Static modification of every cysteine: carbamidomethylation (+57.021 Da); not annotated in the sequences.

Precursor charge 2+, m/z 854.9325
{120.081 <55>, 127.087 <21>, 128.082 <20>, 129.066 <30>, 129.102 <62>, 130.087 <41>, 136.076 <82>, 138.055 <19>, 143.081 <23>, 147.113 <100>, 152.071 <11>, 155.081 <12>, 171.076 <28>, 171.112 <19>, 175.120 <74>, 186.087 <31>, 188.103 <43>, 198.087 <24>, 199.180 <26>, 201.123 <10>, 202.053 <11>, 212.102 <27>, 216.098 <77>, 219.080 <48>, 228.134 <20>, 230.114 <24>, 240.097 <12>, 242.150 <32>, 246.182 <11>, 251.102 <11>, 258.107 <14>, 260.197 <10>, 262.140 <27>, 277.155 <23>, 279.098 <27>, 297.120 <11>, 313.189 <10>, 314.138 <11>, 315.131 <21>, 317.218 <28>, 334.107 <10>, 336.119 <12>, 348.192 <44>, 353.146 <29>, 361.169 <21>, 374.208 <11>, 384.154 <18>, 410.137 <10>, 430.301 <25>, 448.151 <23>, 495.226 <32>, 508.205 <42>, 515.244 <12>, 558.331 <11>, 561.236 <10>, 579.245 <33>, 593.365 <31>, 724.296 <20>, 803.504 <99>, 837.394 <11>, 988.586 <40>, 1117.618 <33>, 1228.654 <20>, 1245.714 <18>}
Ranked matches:
1) YDGQQEGQPIYLAVK (prob. 99%)
Mods: none | Calculated mass: 1707.8468 Da | Precursor error: +2.1 ppm | Backbone bonds with an ion: 10 of 14 | Source protein: Neudesin neurotrophic factor (NENF, A0A674HJH3) | Taxon: Taeniopygia guttata | Order not fixed by the main ion series: Y1-D2, G7-Q8, P9-I10
Ions assigned:
m/z 147.113: y1
m/z 803.504: y7
m/z 136.076: Y immonium
m/z 129.102: y1-H2O
m/z 348.192: internal-YLA
m/z 130.087: y1-NH3
m/z 988.586: y9
m/z 1117.618: y10
m/z 593.365: y5
m/z 317.218: y3
m/z 279.098: b2
m/z 430.301: y4
m/z 315.131: internal-QEG
m/z 1228.654: y11-NH3
m/z 336.119: b3
m/z 246.182: y2
m/z 251.102: a2
m/z 374.208: internal-PIY
m/z 558.331: internal-PIYLA
m/z 297.120: internal-QEG-H2O

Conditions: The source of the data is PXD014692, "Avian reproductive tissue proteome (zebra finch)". The specimen is from Taeniopygia guttata. The sample: run type: fraction series; extract: RIPA buffer protein extract, SDS-PAGE in-gel tryptic digest. Digestion of the proteins employed trypsin. Instrument: Q Exactive (fragmentation by HCD).